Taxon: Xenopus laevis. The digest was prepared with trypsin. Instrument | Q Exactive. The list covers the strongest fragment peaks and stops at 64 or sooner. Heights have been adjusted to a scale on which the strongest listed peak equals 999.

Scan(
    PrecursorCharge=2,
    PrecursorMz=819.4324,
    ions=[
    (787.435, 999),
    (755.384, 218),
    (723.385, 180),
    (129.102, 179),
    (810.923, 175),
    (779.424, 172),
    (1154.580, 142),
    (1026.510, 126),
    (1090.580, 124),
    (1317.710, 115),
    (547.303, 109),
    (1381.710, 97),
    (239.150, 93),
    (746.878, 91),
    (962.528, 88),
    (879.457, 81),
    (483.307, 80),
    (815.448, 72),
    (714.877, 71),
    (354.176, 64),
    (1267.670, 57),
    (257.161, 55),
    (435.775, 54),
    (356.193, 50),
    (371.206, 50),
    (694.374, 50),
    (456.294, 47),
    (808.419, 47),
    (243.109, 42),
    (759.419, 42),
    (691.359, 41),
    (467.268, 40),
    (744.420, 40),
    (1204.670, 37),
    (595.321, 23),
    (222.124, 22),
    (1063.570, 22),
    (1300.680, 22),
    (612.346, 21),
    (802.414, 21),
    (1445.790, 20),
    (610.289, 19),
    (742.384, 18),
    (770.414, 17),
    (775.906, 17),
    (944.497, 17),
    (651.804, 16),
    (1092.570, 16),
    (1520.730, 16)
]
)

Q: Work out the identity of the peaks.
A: 547.303 is y4, 694.374 is y5 +F, 808.419 is y6 +N, 879.457 is y7 +A, 1026.510 is y8 +F, 1154.580 is y9 +Q, 1267.670 is y10 +I, 1381.710 is y11 +N, 691.359 is y11^2, 755.384 is y12^2 +Q, 257.161 is b2 +KQ, 371.206 is b3 +N, 612.346 is b5 +IQ, 759.419 is b6 +F, 944.497 is b8 +AN, 129.102 is y1-18, 483.307 is y4-64, 744.420 is y6-64, 962.528 is y8-64, 1090.580 is y9-64, 1317.710 is y11-64, 723.385 is y12-64^2, 746.878 is y12-17^2, 239.150 is b2-18, 354.176 is b3-17, 467.268 is b4-17, 595.321 is b5-17, 742.384 is b6-17, 787.435 is precursor-64^2, 810.923 is precursor-17^2, 356.193 is int QNI

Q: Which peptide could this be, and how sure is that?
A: KQNIQFANFPM[+15.9949]RK
Match probability: 99%